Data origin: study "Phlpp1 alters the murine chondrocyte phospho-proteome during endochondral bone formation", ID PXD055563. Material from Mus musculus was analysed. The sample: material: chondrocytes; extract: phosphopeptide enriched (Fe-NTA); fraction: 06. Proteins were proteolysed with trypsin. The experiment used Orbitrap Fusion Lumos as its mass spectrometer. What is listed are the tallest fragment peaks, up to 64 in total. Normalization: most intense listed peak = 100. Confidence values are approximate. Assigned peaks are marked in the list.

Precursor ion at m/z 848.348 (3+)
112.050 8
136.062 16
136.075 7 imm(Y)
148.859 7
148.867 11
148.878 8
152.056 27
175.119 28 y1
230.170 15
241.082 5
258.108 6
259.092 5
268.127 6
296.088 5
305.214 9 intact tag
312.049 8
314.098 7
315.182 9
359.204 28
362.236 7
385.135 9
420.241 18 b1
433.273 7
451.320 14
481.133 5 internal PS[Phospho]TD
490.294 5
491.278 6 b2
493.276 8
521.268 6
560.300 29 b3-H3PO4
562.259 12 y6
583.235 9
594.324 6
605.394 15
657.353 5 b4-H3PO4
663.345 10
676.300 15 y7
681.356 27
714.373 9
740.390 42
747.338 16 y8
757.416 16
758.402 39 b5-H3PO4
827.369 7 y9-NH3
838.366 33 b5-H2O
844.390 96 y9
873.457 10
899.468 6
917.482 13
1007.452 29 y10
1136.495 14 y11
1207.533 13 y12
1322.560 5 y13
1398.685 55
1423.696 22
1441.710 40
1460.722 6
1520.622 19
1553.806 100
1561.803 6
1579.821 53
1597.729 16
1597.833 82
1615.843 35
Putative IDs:
- [TMTpro]-DAS[Phospho]PTPS[Phospho]TDAEYPANGSGADR | 60%
- [TMTpro]-DAS[Phospho]PTPST[Phospho]DAEYPANGSGADR | 25%
- [TMTpro]-DAS[Phospho]PT[Phospho]PSTDAEYPANGSGADR | 15%
The peaks do not settle the modification site.
Measured neutral mass: 2542.022 Da